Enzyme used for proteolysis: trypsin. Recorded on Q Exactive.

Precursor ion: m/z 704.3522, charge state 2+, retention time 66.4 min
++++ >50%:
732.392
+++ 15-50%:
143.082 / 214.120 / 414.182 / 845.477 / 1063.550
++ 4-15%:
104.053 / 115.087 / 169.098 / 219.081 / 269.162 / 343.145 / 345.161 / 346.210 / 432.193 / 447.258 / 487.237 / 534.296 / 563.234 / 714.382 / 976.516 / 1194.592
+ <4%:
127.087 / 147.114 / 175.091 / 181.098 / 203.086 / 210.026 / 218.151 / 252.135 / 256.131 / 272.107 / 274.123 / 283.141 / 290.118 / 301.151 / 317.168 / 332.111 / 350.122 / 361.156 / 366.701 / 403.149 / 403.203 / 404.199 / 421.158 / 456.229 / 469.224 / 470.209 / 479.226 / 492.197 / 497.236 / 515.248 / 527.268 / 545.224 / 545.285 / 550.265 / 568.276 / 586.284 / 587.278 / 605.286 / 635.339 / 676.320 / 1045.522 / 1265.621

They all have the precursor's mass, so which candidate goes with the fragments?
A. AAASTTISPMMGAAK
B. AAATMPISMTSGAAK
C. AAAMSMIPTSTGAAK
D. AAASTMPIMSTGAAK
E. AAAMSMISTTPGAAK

AAAMSMIPTSTGAAK, option C. Matched b and y fragment ions: 8 for A, 8 for B, 19 for C, 10 for D and 16 for E.

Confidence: confident, 99%
Fragment annotation:
y_8 732.392
b_3 214.120
y_11 1063.550
y_9 845.477
b_2 143.082
b_5-18 414.182
y_10 976.516
b_5 432.193
imm. M 104.053
b_6 563.234
y_12 1194.592
y_4 346.210
y_8-18 714.382
b_4 345.161
y_6 534.296
y_5 447.258
a_2 115.087
MS internal 219.081
b_6-18 545.224
PTSTGA internal 515.248
AMS internal 290.118
MSM internal 350.122
AMS-18 internal 272.107
AAMS internal 361.156
MSM-18 internal 332.111
a_4 317.168
TGAA internal 301.151
y_7 635.339
AM-28 internal 175.091
AM internal 203.086
AAM internal 274.123
y_8^2+ 366.701
AMSM internal 421.158
b_7 676.320
y_13 1265.621
y_2 218.151
a_5 404.199
y_1 147.114